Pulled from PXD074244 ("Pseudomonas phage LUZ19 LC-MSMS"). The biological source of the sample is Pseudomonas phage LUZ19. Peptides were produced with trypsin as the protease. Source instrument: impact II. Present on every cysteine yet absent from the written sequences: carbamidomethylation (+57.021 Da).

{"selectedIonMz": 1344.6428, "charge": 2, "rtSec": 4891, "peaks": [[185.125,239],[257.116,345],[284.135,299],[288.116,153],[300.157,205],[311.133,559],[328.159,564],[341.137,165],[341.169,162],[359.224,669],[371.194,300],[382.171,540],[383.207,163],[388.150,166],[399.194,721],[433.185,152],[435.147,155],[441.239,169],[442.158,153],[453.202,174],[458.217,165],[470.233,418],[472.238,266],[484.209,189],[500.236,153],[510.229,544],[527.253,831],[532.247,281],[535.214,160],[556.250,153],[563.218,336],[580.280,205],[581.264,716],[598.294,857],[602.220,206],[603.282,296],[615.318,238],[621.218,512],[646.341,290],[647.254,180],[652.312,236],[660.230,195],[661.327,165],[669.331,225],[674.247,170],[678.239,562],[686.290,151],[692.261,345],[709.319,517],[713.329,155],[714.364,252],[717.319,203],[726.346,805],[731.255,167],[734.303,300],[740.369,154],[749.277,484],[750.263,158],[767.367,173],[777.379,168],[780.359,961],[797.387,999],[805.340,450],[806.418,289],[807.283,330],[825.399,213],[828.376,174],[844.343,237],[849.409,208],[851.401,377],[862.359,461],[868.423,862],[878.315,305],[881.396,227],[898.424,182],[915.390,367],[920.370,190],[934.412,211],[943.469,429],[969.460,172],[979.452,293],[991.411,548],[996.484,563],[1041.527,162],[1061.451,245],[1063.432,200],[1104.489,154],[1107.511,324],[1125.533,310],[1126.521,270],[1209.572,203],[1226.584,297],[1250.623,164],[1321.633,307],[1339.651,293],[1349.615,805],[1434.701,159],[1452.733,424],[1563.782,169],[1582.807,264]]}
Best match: QQAAQAQAAQETLLEGASDMTN[Deamidated]ALAGV
Assignment confidence: moderate
Close rivals: QQAAQAQAAQETLLEGASDMTNALAGV with an M+1 precursor, very weak
Deamidation and a 13C precursor both add about 1 Da.
Protein match: Head-tail connector protein (gp30, A9J7B4) | Protein's organism: Pseudomonas phage
Explained peaks (best match):
288.116 → TN[Deamidated]A internal
311.133 → b3-NH3
328.159 → b3
359.224 → y4
382.171 → b4-NH3
399.194 → b4
472.238 → QETL internal
510.229 → b5-NH3
527.253 → b5
580.280 → b6-H2O
581.264 → b6-NH3
598.294 → b6
646.341 → y7
709.319 → b7-NH3
726.346 → b7
777.379 → y8
780.359 → b8-NH3
797.387 → b8
851.401 → b9-NH3
868.423 → b9
979.452 → y10
996.484 → b10
1107.511 → y12
1125.533 → b11
1209.572 → b12-NH3
1226.584 → b12
1321.633 → b13-H2O
1339.651 → b13
1349.615 → y14
1452.733 → b14
1563.782 → y16